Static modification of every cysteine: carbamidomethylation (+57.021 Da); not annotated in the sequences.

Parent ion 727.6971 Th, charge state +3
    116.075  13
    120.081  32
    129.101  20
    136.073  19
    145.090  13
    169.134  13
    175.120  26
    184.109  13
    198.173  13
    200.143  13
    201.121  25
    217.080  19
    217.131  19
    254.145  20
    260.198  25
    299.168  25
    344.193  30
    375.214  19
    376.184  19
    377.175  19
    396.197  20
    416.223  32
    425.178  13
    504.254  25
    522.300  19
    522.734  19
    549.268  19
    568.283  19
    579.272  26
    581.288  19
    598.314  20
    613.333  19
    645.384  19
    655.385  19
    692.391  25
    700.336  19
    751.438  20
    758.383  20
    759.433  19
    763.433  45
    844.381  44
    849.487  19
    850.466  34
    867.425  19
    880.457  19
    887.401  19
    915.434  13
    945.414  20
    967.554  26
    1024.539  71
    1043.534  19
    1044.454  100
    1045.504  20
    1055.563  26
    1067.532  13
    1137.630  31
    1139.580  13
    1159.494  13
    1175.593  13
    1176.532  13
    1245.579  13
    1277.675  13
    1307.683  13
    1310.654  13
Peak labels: y_2 +LK 260.198 | y_4 +FD 522.300 | y_6 +GL 692.391 | y_7 +A 763.433 | y_10 +GGF 1024.539 | y_11 +L 1137.630 | b_4 416.223 | b_8 844.381 | b_10 +AE 1044.454 | b_10^2 522.734 | b_11^2 +L 579.272 | y_1-H2O 129.101 | y_10-NH3^2 504.254 | int. LFD 376.184 | immonium F 120.081
Possible peptides: {"ATSRPGCNAELGGFAGLFDLK": "fairly confident"}
Formula: C95H149N27O30S
Monoisotopic mass: 2180.0684 Da
Mass error: +0.5 ppm
Cleavages seen: 8 of 20
Residues the ladder does not order: A1-R4, P5-N8, A9-E10, G12-F14, G16-L17, F18-D19, L20-K21

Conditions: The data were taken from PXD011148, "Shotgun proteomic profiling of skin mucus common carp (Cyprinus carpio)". The sample material stems from Cyprinus carpio. Sample details: material: skin mucus; treatment: Ichthyophthirius multifiliis exposure by cohabitation; time: 9 days post-exposure; group: exposed 9 days. Proteolysis was carried out with trypsin. Acquired on TripleTOF 5600.